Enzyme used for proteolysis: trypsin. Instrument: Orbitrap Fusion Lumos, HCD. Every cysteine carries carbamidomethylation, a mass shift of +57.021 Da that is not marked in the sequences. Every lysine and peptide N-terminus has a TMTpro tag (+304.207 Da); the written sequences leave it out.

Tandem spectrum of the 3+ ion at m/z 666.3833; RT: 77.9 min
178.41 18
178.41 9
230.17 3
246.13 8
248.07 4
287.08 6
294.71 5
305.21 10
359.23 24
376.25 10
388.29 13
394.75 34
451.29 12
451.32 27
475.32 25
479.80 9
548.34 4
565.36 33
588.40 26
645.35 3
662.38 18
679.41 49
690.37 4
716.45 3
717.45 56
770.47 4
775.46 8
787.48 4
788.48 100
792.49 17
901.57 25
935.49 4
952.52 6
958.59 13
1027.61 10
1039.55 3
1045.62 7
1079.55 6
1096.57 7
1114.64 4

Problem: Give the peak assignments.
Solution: 451.32 [y1 +K] | 565.36 [y2 +N] | 679.41 [y3 +N] | 792.49 [y4 +L] | 952.52 [y5 +C] | 1039.55 [y6 +S] | 1096.57 [y7 +G] | 376.25 [b1 +A] | 475.32 [b2 +V] | 588.40 [b3 +L] | 717.45 [b4 +E] | 788.48 [b5 +A] | 901.57 [b6 +L] | 958.59 [b7 +G] | 1045.62 [b8 +S] | 548.34 [y2-NH3] | 662.38 [y3-NH3] | 775.46 [y4-NH3] | 935.49 [y5-NH3] | 1079.55 [y7-NH3] | 770.47 [b5-H2O] | 1027.61 [b8-H2O] | 248.07 [internal SC] | 305.21 [cleaved tag]

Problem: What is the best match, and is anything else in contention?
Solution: AVLEALGSCLNNK
Assignment confidence: confident, 99%
Also possible: none in contention